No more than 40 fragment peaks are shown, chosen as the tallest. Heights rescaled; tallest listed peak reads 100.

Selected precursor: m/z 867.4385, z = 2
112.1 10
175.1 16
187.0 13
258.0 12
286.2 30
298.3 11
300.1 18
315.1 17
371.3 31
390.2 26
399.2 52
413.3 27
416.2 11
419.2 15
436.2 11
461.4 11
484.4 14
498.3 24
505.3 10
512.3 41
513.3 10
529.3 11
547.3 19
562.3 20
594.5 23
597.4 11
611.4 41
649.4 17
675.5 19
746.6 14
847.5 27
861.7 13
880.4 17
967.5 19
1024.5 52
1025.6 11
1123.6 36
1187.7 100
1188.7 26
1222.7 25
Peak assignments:
- 175.1: y_1+
- 390.2: y_3+
- 505.3: y_4+
- 880.4: y_8+
- 967.5: y_9+
- 1024.5: y_10+
- 1123.6: y_11+
- 562.3: y_11++
- 1222.7: y_12+
- 286.2: b_3+
- 399.2: b_4+
- 512.3: b_5+
- 611.4: b_6+
- 187.0: a_2+
- 371.3: a_4+
- 484.4: y_9++ or a_5+
- 513.3: b_5+ isotope
- 1025.6: y_10+ isotope
Putative IDs: {"VDALIVVGSSNSSN[Deamidated]SQR": "fairly high, 90%", "VDALIVVGSSN[Deamidated]SSNSQR": "very low, 5%"}
The doubt is over which residue is modified.
Mods: deamidation on N14; Elemental formula: C70H120N22O29; Calculated monoisotopic mass: 1732.8592 Da; Mass error: +1.9 ppm; Share of listed intensity explained: 51%; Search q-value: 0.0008; Protein match: 4-hydroxy-3-methylbut-2-enyl diphosphate reductase (ispH, A0A1P8QTY5); Location: 239-255; Protein's organism: Methylorubrum extorquens

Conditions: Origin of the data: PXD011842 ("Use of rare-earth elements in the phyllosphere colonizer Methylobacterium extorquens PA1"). The specimen is from Methylorubrum extorquens PA1. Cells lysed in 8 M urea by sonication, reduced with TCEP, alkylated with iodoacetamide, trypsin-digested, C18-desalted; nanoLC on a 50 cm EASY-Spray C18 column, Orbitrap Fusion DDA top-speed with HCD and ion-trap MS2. Experimental condition: strain: PA1; material: bacterial cells. Cleaved with trypsin. Acquired on Orbitrap Fusion with HCD. MS2 resolution: low (0.5 m/z tolerance).